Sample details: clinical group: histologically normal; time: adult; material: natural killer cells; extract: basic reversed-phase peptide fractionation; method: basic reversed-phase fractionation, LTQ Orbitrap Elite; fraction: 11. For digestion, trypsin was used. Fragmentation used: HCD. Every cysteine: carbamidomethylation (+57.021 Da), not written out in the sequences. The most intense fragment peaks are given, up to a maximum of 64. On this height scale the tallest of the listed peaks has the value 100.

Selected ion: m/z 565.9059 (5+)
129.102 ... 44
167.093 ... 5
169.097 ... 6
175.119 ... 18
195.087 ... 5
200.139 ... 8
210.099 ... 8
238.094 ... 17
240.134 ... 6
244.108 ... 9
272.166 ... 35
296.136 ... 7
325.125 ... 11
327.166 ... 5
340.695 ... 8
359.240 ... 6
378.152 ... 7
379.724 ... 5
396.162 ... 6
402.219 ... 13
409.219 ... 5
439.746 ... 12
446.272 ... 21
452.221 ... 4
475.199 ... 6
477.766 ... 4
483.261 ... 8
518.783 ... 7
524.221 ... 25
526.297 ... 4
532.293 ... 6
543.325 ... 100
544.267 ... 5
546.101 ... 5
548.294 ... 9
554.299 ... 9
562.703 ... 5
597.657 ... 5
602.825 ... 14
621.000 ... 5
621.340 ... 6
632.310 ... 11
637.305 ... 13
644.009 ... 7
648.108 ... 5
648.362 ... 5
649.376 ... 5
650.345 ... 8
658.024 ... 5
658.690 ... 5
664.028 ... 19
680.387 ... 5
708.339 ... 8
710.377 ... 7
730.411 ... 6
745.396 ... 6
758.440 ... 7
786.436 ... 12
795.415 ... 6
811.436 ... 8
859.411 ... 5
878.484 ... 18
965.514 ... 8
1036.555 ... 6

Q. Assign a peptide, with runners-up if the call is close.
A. [Carbamyl]-GHSAQIAKPIRPGQHPAASPTHPSAIR (99%)

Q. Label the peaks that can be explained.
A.
175.119 → y1
359.240 → y3
446.272 → y4
543.325 → y5
272.166 → y5++
680.387 → y6
340.695 → y6++
878.484 → y8
439.746 → y8++
965.514 → y9
483.261 → y9++
1036.555 → y10
518.783 → y10++
554.299 → y11++
602.825 → y12++
402.219 → y12+++
664.028 → y19+++
730.411 → y21+++
238.094 → b2
325.125 → b3
396.162 → b4
524.221 → b5
637.305 → b6
708.339 → b7
811.436 → b15++
621.000 → b18+++
526.297 → y5-NH3
378.152 → b4-H2O
210.099 → a2
169.097 → PA internal
200.139 → AK internal
240.134 → PAA internal
296.136 → HSA internal
327.166 → PAAS internal
649.376 → PIRPGQ internal
621.340 → b18+++ isotope

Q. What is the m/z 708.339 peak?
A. It is b7 at m/z 708.339: the first 7 residues (GHSAQIA), charge 1+.